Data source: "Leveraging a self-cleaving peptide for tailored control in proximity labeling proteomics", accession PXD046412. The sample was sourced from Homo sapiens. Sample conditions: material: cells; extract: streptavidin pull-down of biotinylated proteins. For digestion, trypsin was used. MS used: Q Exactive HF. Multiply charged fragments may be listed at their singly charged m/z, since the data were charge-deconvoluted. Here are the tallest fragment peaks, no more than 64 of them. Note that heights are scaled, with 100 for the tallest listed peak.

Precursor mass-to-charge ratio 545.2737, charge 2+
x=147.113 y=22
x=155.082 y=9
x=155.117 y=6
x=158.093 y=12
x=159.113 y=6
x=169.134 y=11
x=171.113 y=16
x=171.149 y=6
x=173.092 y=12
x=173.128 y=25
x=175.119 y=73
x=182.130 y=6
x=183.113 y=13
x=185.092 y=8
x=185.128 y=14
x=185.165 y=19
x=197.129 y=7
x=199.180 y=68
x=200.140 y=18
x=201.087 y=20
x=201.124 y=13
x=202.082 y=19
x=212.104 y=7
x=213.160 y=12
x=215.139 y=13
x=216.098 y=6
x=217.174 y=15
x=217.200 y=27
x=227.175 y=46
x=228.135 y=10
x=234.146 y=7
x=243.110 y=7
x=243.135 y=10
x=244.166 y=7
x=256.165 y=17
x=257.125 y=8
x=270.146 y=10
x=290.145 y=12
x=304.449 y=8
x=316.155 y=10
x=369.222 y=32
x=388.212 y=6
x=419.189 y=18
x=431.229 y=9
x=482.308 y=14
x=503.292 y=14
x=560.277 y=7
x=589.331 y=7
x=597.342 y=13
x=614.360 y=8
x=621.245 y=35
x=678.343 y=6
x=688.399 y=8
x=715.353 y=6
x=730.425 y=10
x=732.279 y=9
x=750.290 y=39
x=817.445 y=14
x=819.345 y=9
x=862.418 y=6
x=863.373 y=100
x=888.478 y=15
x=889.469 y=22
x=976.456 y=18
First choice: ILLESDEDR
Probability correct: 99%
Modified residues: none; Calculated mass: 1088.5350 Da; Precursor error: -1.9 ppm; Bond coverage: 7 of 8; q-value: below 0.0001; Measured neutral mass: 1088.533 Da
Fragment annotation:
m/z 175.119: y1 +R
m/z 290.145: y2 +D
m/z 419.189: y3 +E
m/z 621.245: y5 +SD
m/z 750.290: y6 +E
m/z 863.373: y7 +L
m/z 976.456: y8 +L
m/z 227.175: b2 +IL
m/z 158.093: y1-NH3
m/z 732.279: y6-H2O
m/z 199.180: a2
m/z 215.139: internal LE-CO
m/z 243.135: internal LE